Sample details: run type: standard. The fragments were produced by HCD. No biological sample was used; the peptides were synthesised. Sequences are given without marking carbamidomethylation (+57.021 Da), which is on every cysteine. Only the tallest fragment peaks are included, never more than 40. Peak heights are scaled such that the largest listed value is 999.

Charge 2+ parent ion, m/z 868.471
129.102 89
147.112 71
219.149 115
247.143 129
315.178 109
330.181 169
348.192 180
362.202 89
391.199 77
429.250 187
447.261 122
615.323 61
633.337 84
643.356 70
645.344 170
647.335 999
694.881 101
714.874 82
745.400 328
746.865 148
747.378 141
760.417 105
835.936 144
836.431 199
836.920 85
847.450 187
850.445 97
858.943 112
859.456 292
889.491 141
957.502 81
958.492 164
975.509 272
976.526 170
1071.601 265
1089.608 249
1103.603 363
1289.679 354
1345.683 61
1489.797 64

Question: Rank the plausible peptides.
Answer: FVTVWKQSIPSTSQK
ID confidence: confident

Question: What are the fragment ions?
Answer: {"129.102": "y1-H2O", "147.112": "y1", "219.149": "a2", "247.143": "b2", "315.178": "int WK", "330.181": "b3-H2O", "348.192": "b3", "362.202": "y3", "429.250": "b4-H2O", "447.261": "b4", "615.323": "b5-H2O", "633.337": "b5", "645.344": "y11^2", "647.335": "y6", "694.881": "y12^2", "745.400": "y13^2", "760.417": "y7", "847.450": "y8", "859.456": "precursor-H2O^2", "889.491": "b7", "957.502": "y9-H2O", "975.509": "y9", "976.526": "b8", "1071.601": "b9-H2O", "1089.608": "b9", "1103.603": "y10", "1289.679": "y11", "1489.797": "y13"}

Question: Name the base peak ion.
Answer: m/z 647.335 is assigned as y6, that is, the last 6 residues (PSTSQK), charge 1+.

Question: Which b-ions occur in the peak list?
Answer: b2, b3, b4, b5, b7, b8 and b9.